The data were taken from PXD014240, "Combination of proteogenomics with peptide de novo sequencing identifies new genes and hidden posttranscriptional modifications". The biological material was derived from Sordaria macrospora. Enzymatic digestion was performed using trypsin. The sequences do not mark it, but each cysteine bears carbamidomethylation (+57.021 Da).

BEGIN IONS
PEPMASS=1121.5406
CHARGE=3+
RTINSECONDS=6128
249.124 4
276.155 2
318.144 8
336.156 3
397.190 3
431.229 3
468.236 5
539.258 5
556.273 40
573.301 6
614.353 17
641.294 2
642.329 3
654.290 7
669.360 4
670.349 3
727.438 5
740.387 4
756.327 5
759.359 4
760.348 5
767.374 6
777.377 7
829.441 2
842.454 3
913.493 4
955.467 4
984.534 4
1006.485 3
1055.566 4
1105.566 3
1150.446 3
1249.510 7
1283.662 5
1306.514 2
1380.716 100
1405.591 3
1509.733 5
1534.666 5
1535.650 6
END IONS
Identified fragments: [(276.155, "y2 +EK"), (614.353, "y6"), (727.438, "y7 +I"), (842.454, "y8 +D"), (913.493, "y9 +A"), (984.534, "y10 +A"), (1055.566, "y11 +A"), (1283.662, "y13 +PM"), (642.329, "y13^2+"), (1380.716, "y14 +P"), (1509.733, "y15 +E"), (249.124, "b2 +TF"), (336.156, "b3 +S"), (829.441, "b8"), (318.144, "b3-H2O"), (431.229, "b4-H2O"), (397.190, "internal PPMA"), (641.294, "internal PPSVME")]
Candidate peptides:
- TFSLPPSVMEDCSFVGVEPPMAAADIPAAVEK (90%)
PTMs: only the fixed ones; Molecular formula: C149H232N34O48S3; Calculated monoisotopic mass: 3361.5920 Da; Precursor mass error: +2.4 ppm; Intensity explained: 57%; Backbone bonds with an ion: 13 of 31; Neutral mass: 3361.600 Da